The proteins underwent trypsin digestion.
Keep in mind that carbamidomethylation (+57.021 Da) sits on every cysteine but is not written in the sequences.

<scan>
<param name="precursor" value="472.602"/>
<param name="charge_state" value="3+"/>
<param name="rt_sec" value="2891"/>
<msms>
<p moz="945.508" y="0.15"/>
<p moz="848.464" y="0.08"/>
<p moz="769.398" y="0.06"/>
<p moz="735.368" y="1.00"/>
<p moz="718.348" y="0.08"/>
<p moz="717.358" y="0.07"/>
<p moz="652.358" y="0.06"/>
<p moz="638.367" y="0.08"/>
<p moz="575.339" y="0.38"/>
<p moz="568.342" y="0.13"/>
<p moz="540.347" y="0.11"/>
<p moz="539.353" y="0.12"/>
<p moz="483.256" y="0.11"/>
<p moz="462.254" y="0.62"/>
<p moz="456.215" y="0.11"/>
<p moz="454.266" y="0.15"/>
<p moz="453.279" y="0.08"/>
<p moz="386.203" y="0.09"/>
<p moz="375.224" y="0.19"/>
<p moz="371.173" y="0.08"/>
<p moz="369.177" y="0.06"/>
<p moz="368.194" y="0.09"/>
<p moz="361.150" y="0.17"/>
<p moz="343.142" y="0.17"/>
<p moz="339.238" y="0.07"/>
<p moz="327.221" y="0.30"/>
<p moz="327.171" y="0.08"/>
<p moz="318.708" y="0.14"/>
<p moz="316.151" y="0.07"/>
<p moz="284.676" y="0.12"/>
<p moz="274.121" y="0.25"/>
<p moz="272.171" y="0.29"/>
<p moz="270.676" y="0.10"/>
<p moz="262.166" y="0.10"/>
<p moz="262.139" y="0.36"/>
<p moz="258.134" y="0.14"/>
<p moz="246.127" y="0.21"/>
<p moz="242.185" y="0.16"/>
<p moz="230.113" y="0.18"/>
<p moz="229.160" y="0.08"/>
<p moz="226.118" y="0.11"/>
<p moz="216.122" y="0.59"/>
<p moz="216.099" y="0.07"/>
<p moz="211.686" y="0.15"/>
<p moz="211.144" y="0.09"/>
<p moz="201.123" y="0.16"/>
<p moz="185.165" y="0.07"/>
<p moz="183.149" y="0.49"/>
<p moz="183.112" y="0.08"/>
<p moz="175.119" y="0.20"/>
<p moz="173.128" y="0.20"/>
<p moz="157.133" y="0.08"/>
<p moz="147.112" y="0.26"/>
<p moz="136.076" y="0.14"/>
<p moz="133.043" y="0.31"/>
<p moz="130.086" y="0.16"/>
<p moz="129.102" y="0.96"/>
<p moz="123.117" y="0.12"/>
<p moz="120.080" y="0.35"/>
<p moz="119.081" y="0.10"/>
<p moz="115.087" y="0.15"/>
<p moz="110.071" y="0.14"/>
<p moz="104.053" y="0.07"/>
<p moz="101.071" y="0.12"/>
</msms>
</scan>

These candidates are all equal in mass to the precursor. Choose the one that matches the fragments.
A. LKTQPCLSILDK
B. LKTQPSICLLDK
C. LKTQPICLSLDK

C = LKTQPICLSLDK.

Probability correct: 0.99
Peak identities:
147.112,y1
262.139,y2
375.224,y3
462.254,y4
575.339,y5
735.368,y6
848.464,y7
945.508,y8
242.185,b2
568.342,b5
284.676,b5^2
129.102,y1-18
130.086,y1-17
717.358,y6-18
718.348,y6-17
453.279,b4-18
454.266,b4-17
540.347,a5
316.151,int(SLD)
327.171,int(TQP)
343.142,int(CLS-18)
361.150,int(CLS)
371.173,int(PIC)
101.071,imm. Q
133.043,imm. C(cam)